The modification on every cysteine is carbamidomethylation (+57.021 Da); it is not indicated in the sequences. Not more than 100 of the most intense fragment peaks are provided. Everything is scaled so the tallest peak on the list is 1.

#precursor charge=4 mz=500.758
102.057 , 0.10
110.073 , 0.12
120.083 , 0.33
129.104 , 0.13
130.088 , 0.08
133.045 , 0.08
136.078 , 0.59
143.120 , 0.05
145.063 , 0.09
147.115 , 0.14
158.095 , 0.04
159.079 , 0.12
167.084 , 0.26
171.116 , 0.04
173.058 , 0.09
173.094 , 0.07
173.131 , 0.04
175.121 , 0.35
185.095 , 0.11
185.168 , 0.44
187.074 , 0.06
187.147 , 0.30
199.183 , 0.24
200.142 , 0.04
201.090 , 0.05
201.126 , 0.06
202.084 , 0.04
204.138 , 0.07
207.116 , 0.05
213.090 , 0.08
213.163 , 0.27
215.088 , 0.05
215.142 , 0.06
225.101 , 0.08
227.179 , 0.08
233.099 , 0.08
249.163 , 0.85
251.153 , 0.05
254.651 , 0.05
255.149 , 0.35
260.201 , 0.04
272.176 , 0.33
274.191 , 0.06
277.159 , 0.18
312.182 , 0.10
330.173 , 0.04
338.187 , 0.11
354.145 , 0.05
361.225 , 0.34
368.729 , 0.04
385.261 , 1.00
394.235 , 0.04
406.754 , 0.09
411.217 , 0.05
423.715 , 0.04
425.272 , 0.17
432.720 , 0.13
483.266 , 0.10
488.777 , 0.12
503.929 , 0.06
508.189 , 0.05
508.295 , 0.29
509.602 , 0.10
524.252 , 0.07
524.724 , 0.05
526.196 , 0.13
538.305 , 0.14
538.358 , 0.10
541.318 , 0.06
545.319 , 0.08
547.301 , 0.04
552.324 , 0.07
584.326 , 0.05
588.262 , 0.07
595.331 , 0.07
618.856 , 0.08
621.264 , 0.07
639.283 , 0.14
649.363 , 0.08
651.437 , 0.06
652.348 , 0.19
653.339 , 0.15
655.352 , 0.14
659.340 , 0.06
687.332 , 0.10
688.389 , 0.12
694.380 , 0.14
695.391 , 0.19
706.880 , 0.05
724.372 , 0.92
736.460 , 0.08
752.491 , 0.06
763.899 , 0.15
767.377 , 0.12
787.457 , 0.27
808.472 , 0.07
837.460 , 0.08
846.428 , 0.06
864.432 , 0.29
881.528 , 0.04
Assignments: 175.121: y1, 312.182: y2, 425.272: y3, 538.358: y4, 651.437: y5, 752.491: y6, 881.528: y7, 706.880: y12 2+, 588.262: b5, 687.332: b6, 524.724: b9 2+, 158.095: y1-NH3, 133.045: a1, 659.340: a6, 102.057: Imm-E, 110.073: Imm-H
Putative IDs:
#1 CSRPSVCNSAETLLIHR (90%)
Modified residues: only the fixed ones | Monoisotopic mass: 1998.9728 Da | Matched intensity: 11% | Bonds covered: 10 of 16 | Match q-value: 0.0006 | Order not fixed by the main ion series: C1-S5, C7-S9

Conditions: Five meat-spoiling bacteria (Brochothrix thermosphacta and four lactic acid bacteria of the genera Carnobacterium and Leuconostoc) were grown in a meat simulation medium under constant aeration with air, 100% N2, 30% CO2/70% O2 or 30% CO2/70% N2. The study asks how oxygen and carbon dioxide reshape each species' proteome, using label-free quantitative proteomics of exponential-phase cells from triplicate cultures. Experimental condition: material: bacterial cells; medium: meat simulation medium; time: exponential growth phase. The digesting enzyme was trypsin. MS instrument: Q Exactive HF-X | fragmentation: HCD.